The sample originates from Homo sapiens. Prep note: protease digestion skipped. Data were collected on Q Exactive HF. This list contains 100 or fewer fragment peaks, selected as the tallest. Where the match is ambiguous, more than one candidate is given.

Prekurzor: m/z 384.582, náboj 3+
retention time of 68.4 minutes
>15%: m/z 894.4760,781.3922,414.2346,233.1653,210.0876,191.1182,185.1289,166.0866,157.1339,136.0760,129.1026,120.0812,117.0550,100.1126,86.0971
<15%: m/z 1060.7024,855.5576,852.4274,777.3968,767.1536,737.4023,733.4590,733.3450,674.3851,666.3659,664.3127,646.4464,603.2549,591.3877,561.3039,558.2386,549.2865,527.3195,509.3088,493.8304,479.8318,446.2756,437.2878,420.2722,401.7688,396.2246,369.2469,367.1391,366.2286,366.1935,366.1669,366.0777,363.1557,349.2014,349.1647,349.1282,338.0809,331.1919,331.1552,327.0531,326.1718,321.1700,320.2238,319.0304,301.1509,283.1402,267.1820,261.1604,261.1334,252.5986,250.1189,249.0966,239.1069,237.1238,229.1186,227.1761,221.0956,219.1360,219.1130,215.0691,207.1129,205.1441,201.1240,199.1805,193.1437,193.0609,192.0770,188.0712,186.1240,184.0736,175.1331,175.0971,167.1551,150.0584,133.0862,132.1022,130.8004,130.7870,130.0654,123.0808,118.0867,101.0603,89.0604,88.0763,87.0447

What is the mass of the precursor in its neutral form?
Neutral mass: 1150.724 Da; formula: (m/z − 1.00728) × 3.

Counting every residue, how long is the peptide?
Peptide length = 9 residues.

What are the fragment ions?
86.0971 -> immonium L/I; 120.0812 -> immonium F; 136.0760 -> immonium Y; 166.0866 -> y1; 261.1604 -> y2-H2O; 401.7688 -> b6^2; 420.2722 -> a3; 437.2878 -> b7^2; 493.8304 -> b8^2; 591.3877 -> y5; 855.5576 -> b7-H2O

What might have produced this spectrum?
RKYLLKALF
Confidence: probable

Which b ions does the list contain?
b6, b7 and b8.

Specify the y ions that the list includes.
y1 and y5.

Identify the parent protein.
Ribonuclease SLFN12 (SLFN12, Q8IYM2), residues 527 to 535.